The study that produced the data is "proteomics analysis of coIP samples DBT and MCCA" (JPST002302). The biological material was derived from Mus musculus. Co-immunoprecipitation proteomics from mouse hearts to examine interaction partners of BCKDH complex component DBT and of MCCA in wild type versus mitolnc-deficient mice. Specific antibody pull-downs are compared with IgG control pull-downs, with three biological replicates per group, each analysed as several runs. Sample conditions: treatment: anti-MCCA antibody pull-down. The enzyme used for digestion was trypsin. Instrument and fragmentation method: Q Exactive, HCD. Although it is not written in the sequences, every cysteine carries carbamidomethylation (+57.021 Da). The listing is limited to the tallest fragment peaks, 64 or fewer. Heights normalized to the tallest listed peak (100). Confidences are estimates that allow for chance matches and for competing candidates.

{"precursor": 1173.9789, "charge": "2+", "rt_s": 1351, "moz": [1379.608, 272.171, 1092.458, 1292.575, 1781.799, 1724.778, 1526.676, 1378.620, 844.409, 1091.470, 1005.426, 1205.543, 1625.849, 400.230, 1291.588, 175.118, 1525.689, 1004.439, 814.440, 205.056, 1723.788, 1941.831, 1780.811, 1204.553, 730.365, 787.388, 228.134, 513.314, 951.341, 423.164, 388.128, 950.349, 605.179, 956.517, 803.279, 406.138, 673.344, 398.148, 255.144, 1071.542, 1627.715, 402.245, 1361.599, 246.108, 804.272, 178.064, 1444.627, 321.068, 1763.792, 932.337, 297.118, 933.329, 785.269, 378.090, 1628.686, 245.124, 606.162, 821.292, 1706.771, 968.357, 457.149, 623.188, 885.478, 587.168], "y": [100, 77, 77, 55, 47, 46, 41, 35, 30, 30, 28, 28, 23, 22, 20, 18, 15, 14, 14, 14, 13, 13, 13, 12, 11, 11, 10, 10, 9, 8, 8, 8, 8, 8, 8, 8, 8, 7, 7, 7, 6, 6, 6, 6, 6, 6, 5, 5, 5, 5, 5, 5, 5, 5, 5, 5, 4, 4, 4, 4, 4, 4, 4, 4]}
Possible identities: none found